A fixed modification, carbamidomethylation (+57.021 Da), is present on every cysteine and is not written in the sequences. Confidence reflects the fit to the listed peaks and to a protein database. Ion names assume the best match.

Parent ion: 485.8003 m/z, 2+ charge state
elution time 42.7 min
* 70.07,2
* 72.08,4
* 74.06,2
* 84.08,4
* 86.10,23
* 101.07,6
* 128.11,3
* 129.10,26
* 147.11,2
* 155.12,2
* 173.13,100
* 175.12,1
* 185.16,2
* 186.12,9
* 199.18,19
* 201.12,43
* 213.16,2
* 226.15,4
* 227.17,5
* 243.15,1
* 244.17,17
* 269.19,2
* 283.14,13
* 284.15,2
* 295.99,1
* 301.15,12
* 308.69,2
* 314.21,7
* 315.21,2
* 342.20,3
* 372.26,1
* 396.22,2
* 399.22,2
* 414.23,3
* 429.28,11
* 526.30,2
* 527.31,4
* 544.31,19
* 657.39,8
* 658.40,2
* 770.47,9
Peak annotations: 147.11 -> y1 +K | 244.17 -> y2 +P | 372.26 -> y3 +K | 429.28 -> y4 +G | 544.31 -> y5 +D | 657.39 -> y6 +I | 770.47 -> y7 +L | 201.12 -> b2 +TV | 314.21 -> b3 +L | 129.10 -> y1-H2O | 226.15 -> y2-H2O | 526.30 -> y5-H2O | 74.06 -> a1 | 173.13 -> a2 | 185.16 -> internal VL-CO | 186.12 -> internal GK | 199.18 -> internal LI-CO | 213.16 -> internal VL | 227.17 -> internal LI | 301.15 -> internal DGK | 342.20 -> internal LID | 414.23 -> internal IDGK | 70.07 -> Imm-P | 72.08 -> Imm-V | 84.08 -> Imm-K-NH3 | 86.10 -> Imm-L/I
Putative peptide: TVLIDGKPK, 99%
Modified residues: none | Formula: C44H79N11O13 | Bonds covered: 7 of 8 | Protein: Large ribosomal subunit protein bL28 (rpmB, P66155) | Organism: Streptococcus pneumoniae | Measured neutral mass: 969.586 Da

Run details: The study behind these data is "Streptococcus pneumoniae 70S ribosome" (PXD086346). This sample is of Streptococcus pneumoniae TIGR4 origin. Sample conditions: strain: TIGR4; material: purified 70S ribosome; extract: in-gel trypsin digest, three gel slices. Proteins were cut into peptides with trypsin. Tandem mass spectra were obtained on Q Exactive HF.